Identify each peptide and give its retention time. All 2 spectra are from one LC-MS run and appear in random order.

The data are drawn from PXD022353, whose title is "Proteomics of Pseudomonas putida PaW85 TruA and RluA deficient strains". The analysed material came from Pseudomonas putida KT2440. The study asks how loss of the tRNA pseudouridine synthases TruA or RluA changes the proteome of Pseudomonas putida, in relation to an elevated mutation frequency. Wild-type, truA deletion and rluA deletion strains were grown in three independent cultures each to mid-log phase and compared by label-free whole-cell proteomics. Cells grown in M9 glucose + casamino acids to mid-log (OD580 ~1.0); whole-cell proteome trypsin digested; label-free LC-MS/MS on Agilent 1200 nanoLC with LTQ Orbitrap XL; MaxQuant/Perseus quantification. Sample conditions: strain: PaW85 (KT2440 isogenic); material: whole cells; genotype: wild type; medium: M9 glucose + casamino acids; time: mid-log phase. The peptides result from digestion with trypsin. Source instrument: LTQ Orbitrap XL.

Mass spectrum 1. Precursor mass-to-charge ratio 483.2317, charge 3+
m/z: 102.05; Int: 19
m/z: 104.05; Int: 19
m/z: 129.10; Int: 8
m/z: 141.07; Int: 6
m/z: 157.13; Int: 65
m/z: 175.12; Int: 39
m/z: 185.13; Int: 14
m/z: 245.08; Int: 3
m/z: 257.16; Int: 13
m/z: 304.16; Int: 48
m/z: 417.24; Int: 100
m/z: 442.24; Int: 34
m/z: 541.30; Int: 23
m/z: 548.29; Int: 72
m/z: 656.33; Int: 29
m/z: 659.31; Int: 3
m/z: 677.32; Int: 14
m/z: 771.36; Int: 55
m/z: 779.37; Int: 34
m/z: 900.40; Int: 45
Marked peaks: y1 +R (175.12) | y2 +E (304.16) | y3 +I (417.24) | y4 +M (548.29) | y5 +E (677.32) | b4 (442.24) | b5 +V (541.30) | b6 +D (656.33) | b7 +D (771.36) | b8 +E (900.40) | y5-H2O (659.31) | internal-DE (245.08) | imm E (102.05) | imm M (104.05)
Possible sequences:
1. VRGEVDDEMIER (almost certain)
Recorded at 72.4 min

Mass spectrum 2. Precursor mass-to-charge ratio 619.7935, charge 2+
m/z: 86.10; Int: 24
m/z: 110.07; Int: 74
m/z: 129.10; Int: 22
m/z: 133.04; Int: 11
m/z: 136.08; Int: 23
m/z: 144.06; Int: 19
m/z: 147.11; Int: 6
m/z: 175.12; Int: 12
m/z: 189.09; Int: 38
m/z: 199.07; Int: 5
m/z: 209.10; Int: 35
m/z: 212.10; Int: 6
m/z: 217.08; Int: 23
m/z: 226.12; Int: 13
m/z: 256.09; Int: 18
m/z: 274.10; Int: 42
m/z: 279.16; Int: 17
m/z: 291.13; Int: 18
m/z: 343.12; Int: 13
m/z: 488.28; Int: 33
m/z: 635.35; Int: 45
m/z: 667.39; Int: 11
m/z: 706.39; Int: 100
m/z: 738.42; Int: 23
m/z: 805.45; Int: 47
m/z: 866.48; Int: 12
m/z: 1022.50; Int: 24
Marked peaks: y1 +K (147.11) | y5 (488.28) | y6 +F (635.35) | y7 +A (706.39) | y8 +V (805.45) | y10 +GC[Carbamidomethyl] (1022.50) | b2 +DT (217.08) | b3 +G (274.10) | y1-H2O (129.10) | b2-H2O (199.07) | b3-H2O (256.09) | a2 (189.09) | imm L/I (86.10) | imm C(cam) (133.04)
Possible sequences:
1. DTGC[Carbamidomethyl]VAFGNGLK (almost certain)
Recorded at 105.7 min